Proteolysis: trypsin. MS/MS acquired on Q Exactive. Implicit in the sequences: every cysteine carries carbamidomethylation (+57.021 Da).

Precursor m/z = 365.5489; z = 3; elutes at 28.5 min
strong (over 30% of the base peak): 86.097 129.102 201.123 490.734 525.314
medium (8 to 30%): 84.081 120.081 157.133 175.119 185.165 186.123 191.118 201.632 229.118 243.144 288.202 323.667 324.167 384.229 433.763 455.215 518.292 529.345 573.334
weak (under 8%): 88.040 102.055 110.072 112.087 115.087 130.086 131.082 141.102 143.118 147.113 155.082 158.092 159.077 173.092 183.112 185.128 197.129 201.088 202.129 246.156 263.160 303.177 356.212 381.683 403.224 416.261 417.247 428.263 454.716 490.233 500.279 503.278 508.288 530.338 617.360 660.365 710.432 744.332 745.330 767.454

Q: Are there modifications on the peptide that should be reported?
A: No modifications to list.

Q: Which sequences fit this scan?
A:
1) DLVGGKPGPVR - 99%

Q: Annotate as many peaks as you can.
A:
84.081: imm(K-NH3)
86.097: imm(L/I)
88.040: a1
112.087: imm(R-NH3)
155.082: internal PG
158.092: y1-NH3
175.119: y1
186.123: y3(2+)
197.129: internal PV
201.123: a2
229.118: b2
243.144: internal GGK
263.160: y5(2+)
384.229: y8(2+)
428.263: y4
433.763: y9(2+)
508.288: y5-NH3
525.314: y5
710.432: y7
767.454: y8

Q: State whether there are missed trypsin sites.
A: None were missed.

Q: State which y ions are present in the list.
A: y1, y3, y4, y5, y7, y8 and y9.

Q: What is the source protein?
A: Anthranilate phosphoribosyltransferase (trpD, A0A9R0NU66), residues 282 to 292.

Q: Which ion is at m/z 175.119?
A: It is y1 at m/z 175.119: the last residue (R), charge 1+.